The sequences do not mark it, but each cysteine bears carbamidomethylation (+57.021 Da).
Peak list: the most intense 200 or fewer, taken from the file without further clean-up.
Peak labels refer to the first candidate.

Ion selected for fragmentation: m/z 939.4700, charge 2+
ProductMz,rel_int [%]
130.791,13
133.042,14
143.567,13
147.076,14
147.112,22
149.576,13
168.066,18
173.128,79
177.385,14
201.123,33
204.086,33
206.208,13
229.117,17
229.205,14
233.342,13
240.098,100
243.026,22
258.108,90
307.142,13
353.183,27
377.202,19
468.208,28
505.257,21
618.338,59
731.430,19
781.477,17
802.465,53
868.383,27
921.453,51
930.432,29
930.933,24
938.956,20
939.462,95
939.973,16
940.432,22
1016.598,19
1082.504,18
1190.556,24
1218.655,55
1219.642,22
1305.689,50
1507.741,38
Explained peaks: y1 = 147.112; internal LD-CO = 201.123; internal LD = 229.117; b2-H2O = 240.098; b2 = 258.108; b3-H2O = 353.183; y3 = 377.202; b4-H2O = 468.208; y4 = 505.257; y5 = 618.338; y6 = 731.430; y7 = 802.465; p^2 = 939.462; y9 = 1016.598; y11 = 1218.655; y12 = 1305.689; y14 = 1507.741
Putative peptide: EQLDSSN[+0.9840]STIAILQTEK (very strong, 99%)
Mods: deamidation on N7
Chemical formula: C78H132N20O33
Calculated monoisotopic mass: 1876.9266 Da
Explained intensity: 57%
Bond coverage: 11 of 16
Protein's organism: Homo sapiens

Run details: Sample: Homo sapiens. Protease used: trypsin. Ions fragmented via HCD.